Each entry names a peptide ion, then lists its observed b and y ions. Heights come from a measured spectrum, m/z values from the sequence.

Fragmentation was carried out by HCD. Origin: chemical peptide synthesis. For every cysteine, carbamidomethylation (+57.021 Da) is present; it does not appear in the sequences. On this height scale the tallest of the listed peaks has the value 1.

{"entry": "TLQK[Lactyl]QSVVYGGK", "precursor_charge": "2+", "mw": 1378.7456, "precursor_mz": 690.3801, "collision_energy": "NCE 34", "mzs": [147.113,204.134,215.139,261.156,343.198,424.219,429.240,523.287,543.314,622.356,709.388,837.446,1037.563,1165.621], "intensities": [0.472,0.199,0.396,0.729,0.144,1.000,0.088,0.591,0.119,0.171,0.613,0.636,0.754,0.292], "label": ["y1","y2","b2","y3","b3","y4","b7^2+","y5","b4","y6","y7","y8","y9","y10"]}

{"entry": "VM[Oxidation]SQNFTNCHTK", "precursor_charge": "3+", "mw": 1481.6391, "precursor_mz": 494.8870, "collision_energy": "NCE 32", "mzs": [147.113,247.111,248.160,334.143,385.219,462.202,575.259,576.245,618.775,723.313,938.404], "intensities": [0.618,0.740,0.420,0.268,0.504,0.407,0.070,1.000,0.007,0.059,0.037], "label": ["y1","b2","y2","b3","y3","b4","y9^2+","b5","y10^2+","b6","b8"]}

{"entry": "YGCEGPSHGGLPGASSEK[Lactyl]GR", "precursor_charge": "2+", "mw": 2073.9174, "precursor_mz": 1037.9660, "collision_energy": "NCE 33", "mzs": [175.119,221.092,232.140,432.257,561.299,567.187,648.331,662.834,706.350,735.363,754.876,783.387,806.400,847.908,863.422,945.352,956.434,960.474,1002.373,1073.559,1130.580,1187.601,1324.660,1411.692,1508.745,1565.767,1694.809], "intensities": [0.059,0.011,0.039,0.090,0.027,0.022,0.058,0.066,0.025,0.101,0.073,0.134,0.037,0.026,0.076,0.112,0.072,1.000,0.061,0.093,0.153,0.579,0.175,0.060,0.076,0.060,0.011], "label": ["y1","b2","y2","y3","y4","b5","y5","y13^2+","y14^2+","y6","y15^2+","y16^2+","y7","y17^2+","y8","b9","y19^2+","y9","b10","y10","y11","y12","y13","y14","y15","y16","y17"]}

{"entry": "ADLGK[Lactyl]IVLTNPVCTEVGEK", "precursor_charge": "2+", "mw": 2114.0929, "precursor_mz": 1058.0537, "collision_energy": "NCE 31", "mzs": [147.113,187.071,276.155,300.155,333.177,357.177,432.245,509.747,557.293,561.288,566.769,647.374,662.336,670.377,769.445,777.913,882.529,891.969,908.480,921.435,983.577,1018.487,1097.620,1194.673,1233.578], "intensities": [0.102,0.019,0.067,0.178,0.342,0.206,0.239,0.010,1.000,0.166,0.016,0.006,0.193,0.684,0.350,0.006,0.094,0.003,0.033,0.013,0.012,0.011,0.021,0.011,0.004], "label": ["y1","b2","y2","b3","y3","b4","y4","y9^2+","b5","y5","y10^2+","b12^2+","y6","b6","b7","b14^2+","b8","b16^2+","y16^2+","y8","b9","y9","b10","b11","y11"]}